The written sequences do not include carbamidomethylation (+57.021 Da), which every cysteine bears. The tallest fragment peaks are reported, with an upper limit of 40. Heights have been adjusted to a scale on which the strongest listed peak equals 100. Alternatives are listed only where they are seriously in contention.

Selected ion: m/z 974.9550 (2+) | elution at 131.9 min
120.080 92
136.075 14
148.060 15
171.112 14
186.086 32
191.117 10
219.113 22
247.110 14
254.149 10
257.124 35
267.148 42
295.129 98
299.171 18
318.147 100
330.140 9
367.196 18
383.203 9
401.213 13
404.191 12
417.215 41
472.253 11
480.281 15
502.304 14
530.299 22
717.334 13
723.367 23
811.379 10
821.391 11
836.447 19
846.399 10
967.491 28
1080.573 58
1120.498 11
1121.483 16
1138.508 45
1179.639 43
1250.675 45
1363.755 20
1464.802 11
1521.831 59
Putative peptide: GIM[Oxidation]VLNDSYEIGQAFFE
Probability: 99%
Runners-up: none
Mass error: +1.5 ppm; Cleavages seen: 8 of 16; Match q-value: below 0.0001; Residues whose order the peaks leave open: G1-I2, N6-S8, Y9-E10, I11-F15
Fragment ions:
148.060,y1
295.129,y2
171.112,b2
318.147,b3
417.215,b4
530.299,b5
846.399,b8
1138.508,b10
254.149,b3-CH4SO
1120.498,b10-H2O
1121.483,b10-NH3
502.304,a5
186.086,internal-GQ
191.117,internal-AF-CO
219.113,internal-AF
247.110,internal-M[Oxidation]V
257.124,internal-GQA
299.171,internal-IGQ
404.191,internal-GQAF
120.080,imm. F
136.075,imm. Y
Looks chimeric with: GASGGVGTLAVLMLNELGYK [z=2] - b5 330.140, y3 367.196, y4 480.281, y6 723.367, y7 836.447, y8 967.491, y9 1080.573, y10 1179.639, y11 1250.675, y12 1363.755, y13 1464.802, y14 1521.831

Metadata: The origin of the sample is Staphylococcus aureus. Peptides were generated by digestion with trypsin. MS instrument: Orbitrap Fusion Lumos.